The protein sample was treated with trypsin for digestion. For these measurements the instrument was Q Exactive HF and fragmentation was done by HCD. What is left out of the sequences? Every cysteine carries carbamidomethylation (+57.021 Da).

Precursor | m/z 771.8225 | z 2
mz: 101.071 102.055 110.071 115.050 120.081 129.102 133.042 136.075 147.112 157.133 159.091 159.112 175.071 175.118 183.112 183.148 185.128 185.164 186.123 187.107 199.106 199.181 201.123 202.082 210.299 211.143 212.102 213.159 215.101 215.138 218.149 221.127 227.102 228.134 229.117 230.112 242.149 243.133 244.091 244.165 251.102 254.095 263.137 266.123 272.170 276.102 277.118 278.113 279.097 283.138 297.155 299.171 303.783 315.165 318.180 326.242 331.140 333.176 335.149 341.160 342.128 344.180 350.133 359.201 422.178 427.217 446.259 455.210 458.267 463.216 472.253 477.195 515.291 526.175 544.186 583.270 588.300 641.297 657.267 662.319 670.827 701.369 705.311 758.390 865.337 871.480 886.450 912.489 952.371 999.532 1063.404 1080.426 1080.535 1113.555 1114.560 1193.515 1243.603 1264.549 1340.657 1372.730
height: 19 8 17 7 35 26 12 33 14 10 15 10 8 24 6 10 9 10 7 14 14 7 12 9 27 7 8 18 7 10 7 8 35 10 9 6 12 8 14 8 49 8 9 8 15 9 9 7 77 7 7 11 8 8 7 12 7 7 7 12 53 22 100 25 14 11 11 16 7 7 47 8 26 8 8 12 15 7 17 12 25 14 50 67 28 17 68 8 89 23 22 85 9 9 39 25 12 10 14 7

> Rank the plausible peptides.
DYAIQSCPWSCR
Certainty: almost certain, 99%

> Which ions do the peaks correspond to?
101.071  imm(Q)
133.042  imm(C(cam))
136.075  imm(Y)
159.091  imm(W)
175.118  y1
251.102  a2
279.097  b2
335.149  y2
350.133  b3
422.178  y3
463.216  b4
705.311  y5
865.337  y6
952.371  y7
1063.404  y8-NH3
1080.426  y8
1193.515  y9
1264.549  y10